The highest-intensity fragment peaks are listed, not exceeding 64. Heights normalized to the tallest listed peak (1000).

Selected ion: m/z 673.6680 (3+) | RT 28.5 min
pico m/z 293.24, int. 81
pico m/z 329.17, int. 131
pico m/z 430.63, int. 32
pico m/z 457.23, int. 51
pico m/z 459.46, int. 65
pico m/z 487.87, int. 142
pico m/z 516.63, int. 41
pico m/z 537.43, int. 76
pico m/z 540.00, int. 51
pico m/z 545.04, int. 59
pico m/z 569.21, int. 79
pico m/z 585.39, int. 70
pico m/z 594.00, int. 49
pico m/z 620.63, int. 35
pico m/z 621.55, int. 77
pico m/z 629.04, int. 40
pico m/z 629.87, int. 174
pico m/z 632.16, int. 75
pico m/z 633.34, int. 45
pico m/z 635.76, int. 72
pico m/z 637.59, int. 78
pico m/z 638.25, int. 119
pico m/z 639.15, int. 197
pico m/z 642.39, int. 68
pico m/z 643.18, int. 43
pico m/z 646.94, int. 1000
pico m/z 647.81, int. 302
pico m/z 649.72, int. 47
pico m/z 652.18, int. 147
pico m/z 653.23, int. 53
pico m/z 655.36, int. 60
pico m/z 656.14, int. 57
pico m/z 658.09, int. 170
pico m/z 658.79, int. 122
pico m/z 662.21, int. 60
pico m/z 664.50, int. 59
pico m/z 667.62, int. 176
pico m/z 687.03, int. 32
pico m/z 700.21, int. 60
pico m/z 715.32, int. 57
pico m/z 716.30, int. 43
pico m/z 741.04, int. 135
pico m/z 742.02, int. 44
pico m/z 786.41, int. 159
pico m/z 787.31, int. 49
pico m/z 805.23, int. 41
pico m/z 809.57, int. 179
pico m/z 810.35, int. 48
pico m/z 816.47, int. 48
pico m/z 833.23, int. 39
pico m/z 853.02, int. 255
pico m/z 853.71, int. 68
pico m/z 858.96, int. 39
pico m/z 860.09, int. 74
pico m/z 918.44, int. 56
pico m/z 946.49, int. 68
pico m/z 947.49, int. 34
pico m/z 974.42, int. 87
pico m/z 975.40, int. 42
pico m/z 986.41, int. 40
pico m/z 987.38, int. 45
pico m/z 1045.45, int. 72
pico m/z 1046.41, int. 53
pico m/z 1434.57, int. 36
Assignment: GGSISHFFLVGGC[Carbamidomethyl]DGAKPGR, confident, 99%
Chemical formula: C88H135N27O26S; Calculated monoisotopic mass: 2017.9792 Da; Mass error: +1.5 ppm; Bonds covered: 10 of 19; From protein: Hydroxylamine reductase (hcp, A0AAC9QZB0); Position in protein: 361-380; Stretches of unproven order: G1-I4, G11-C13, G15-A16, P18-R20
Matched peaks: 293.24 is y6++, 329.17 is y3+, 457.23 is y4+, 487.87 is y10++, 537.43 is y11++, 585.39 is y6+, 594.00 is y12++, 629.87 is y18-H2O+++, 658.79 is y13-NH3++ or y13-H2O++, 700.21 is y7+, 741.04 is y14++, 809.57 is y15++, 833.23 is b8+, 853.02 is y16++, 946.49 is b9+, 947.49 is b9+ isotope, 974.42 is y10+, 975.40 is y10+ isotope, 1045.45 is b10+, 1046.41 is b10+ isotope, 1434.57 is b14+

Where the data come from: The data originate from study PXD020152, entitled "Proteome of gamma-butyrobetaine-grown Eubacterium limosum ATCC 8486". Derived from Eubacterium limosum. Protease: trypsin. Acquired on Orbitrap Fusion. Fragment m/z values are accurate only to about 0.5.